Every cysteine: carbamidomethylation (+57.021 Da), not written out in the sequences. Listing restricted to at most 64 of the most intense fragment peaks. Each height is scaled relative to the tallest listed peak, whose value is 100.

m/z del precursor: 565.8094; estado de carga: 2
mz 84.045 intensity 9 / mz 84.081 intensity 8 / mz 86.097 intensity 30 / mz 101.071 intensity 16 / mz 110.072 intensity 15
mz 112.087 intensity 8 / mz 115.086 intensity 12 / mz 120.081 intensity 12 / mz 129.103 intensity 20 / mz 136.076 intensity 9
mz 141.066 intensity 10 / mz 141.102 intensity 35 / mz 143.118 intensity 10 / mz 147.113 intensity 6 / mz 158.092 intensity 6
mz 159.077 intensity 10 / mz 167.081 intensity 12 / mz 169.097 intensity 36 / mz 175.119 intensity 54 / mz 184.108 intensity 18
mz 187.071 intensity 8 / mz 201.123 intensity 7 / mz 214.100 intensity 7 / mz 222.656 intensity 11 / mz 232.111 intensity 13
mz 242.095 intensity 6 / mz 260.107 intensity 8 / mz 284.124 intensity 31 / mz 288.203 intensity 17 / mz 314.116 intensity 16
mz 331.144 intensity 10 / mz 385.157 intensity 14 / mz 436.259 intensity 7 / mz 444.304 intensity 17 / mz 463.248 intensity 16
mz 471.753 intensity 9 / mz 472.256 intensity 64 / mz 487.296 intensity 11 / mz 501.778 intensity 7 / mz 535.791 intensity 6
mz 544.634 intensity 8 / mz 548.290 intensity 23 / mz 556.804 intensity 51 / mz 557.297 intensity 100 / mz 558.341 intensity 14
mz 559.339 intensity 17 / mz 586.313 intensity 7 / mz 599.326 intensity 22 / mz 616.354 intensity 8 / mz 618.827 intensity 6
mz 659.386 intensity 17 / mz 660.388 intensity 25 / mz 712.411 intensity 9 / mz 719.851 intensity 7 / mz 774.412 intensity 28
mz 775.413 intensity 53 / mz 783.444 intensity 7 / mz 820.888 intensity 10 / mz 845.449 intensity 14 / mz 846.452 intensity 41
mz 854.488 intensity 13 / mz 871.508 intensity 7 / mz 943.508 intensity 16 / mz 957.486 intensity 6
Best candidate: QMAAIGDRLR - 99%
PTMs: none
Backbone bonds with an ion: 8 of 9
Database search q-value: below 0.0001
Source protein: ATPase involved in DNA repair (FRAAL0957, Q0RS42)
Precursor neutral mass: 1129.604 Da
Stretches of unproven order: A4-I5
Fragment assignments: imm Q-NH3 (84.045); imm L/I (86.097); a1 (101.071); imm R-NH3 (112.087); y1-NH3 (158.092); y1 (175.119); a2 (232.111); b2-H2O (242.095); b2 (260.107); y2 (288.203); b3-NH3 (314.116); b3 (331.144); b4-NH3 (385.157); y8++ (436.259); y3 (444.304); y9++ (501.778); precursor-H2O++ (556.804); precursor-NH3++ (557.297); y4 (559.339); y5-NH3 (599.326); y5 (616.354); y6-NH3 (712.411); y7-NH3 (783.444); y8-NH3 (854.488); y8 (871.508)

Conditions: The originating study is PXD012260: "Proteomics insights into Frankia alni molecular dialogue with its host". Organism(s): Frankia alni ACN14a. Sample details: strain: ACN14a. The digesting enzyme was trypsin. Instrument used: Q Exactive.